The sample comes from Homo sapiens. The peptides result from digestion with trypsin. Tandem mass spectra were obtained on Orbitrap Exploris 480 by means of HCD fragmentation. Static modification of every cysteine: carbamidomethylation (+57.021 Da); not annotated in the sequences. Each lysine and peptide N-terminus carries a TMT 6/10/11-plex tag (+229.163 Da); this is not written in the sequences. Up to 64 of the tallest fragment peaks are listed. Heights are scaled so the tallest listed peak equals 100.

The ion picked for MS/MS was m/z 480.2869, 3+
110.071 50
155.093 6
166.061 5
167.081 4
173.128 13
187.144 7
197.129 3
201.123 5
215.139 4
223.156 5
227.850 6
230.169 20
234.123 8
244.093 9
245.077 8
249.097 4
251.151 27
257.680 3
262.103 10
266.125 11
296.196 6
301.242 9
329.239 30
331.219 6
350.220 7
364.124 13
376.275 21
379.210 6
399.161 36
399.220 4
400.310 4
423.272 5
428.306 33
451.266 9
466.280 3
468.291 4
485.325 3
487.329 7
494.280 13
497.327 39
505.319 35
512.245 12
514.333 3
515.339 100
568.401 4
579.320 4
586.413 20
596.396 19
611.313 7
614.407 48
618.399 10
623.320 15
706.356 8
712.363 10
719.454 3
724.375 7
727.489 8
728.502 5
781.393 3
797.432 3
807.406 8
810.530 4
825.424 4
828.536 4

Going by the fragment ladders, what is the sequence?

Precursor at m/z 480.2869 and 3+, hence neutral mass 1437.839 Da.

y ions: C-terminus first, starting mass water plus a proton (19.018):
y2 262.103: +243.085 = possibly D + Q, or E + N, or G + W
y3 399.161: +137.058 = H
y4 512.245: +113.084 = L/I
y5 611.313: +99.068 = V
y6 712.363: +101.050 = T
MH+ minus the last y ion: 726.48 = residues left unassigned

With a proton (1.007) as the starting point, the b ladder from the N-terminus reads:
b1 329.239: +328.232 = V with the terminal +229.16
b2 428.306: +99.067 = V
b3 515.339: +87.033 = S
b4 614.407: +99.068 = V
b5 727.489: +113.082 = L/I
b6 828.536: +101.047 = T

From these steps alone: VVSVLTVLH<243.085>. Read L as L or I.

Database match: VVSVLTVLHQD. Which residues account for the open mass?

QD accounts for the 243.085 gap (calc. 243.086).
Peptide mass: 1437.839 Da (calculated).

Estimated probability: 99%
Annotation: 110.07 imm. H; 173.13 internal TV-CO; 187.14 internal LT-CO; 197.13 internal LT-H2O; 201.12 internal TV; 215.14 internal LT; 223.16 internal LH-CO; 230.17 cleaved tag; 244.09 y2-H2O; 245.08 y2-NH3; 251.15 internal LH; 262.10 y2; 266.13 internal HQ; 301.24 a1; 329.24 b1; 350.22 internal VLH; 379.21 internal LHQ; 399.16 y3; 400.31 a2; 428.31 b2; 451.27 internal TVLH; 497.33 b3-H2O; 512.25 y4; 515.34 b3; 586.41 a4; 596.40 b4-H2O; 611.31 y5; 614.41 b4; 712.36 y6; 727.49 b5; 810.53 b6-H2O; 828.54 b6